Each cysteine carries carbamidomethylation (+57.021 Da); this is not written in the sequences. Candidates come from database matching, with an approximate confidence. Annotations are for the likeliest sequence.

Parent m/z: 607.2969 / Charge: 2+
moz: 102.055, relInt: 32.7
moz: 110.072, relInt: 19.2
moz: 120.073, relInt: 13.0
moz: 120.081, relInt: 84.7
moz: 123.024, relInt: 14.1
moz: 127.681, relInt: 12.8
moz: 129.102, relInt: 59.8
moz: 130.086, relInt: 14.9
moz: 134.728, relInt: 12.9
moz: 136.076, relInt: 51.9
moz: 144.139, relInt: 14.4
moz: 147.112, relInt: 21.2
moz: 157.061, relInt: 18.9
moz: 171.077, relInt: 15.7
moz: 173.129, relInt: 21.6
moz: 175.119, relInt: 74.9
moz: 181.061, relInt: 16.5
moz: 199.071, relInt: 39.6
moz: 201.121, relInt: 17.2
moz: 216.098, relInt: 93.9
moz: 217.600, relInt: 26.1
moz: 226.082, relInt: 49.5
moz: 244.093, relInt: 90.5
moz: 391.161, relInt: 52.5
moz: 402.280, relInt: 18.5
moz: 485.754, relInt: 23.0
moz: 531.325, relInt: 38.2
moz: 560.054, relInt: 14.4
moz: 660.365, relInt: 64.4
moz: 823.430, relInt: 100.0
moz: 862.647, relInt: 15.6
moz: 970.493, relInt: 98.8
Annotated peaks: immonium E at 102.055; immonium F at 120.081; immonium Y at 136.076; y1 at 175.119; a2 at 216.098; b2-H2O at 226.082; b2 at 244.093; b3 at 391.161; y3 at 402.280; y7 2+ at 485.754; y4 at 531.325; y5 at 660.365; y6 at 823.430; y7 at 970.493
Putative peptide: NEFYEEVKR
Assignment confidence: 0.99
Mods: none; Elemental formula: C54H80N14O18; Mass error: +1.4 ppm; Share of listed intensity explained: 70%; Bonds covered: 6 of 8; Taxon: Anncaliia algerae; Order not fixed by the main ion series: N1-E2, V7-K8

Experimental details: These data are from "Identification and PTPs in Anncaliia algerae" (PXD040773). Species of origin: Anncaliia algerae. The study sought new polar tube proteins of the microsporidian Anncaliia algerae. Polar tubes were purified from germinated spores, and their proteins were extracted in three ways (total extract, SDS extract, and sequential SDS then DTT extract) and identified by LC-MS/MS. Experimental condition: material: purified polar tubes from germinated spores; extract: total extract: 2.5% SDS with 100 mM DTT. The protease here was trypsin. Precursors were fragmented using HCD; instrument: Q Exactive HF.